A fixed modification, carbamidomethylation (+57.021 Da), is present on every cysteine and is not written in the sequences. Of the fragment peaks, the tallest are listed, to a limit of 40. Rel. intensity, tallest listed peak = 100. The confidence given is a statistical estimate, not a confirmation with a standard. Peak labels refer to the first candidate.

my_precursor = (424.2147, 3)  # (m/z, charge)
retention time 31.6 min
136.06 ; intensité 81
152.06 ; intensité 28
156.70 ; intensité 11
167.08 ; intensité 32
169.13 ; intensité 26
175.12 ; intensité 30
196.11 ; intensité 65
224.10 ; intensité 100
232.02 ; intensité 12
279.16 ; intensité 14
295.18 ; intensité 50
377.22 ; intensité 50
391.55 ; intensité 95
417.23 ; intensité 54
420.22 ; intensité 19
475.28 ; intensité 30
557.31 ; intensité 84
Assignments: 175.12 -> y1 +R | 557.31 -> y4 +PER | 279.16 -> y4++ | 377.22 -> y6++ +PV | 475.28 -> y8++ +VP | 417.23 -> y7-NH3++ | 224.10 -> b3-H3PO4 | 420.22 -> b5-H3PO4 | 391.55 -> p-H3PO4+++
Candidate peptides: {"GS[Phospho]PVPPVPERR": "90%"}
Mods: phosphorylation on S2; Error: -0.6 ppm; Explained intensity: 61%; Residues the ladder does not order: G1-P3, V4-P5, P6-V7, P8-R10

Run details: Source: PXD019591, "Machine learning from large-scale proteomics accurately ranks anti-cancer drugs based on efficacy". The biological material was derived from Homo sapiens. Sample conditions: material: cancer cell line. Protease: trypsin. The experiment used Q Exactive Plus as its mass spectrometer.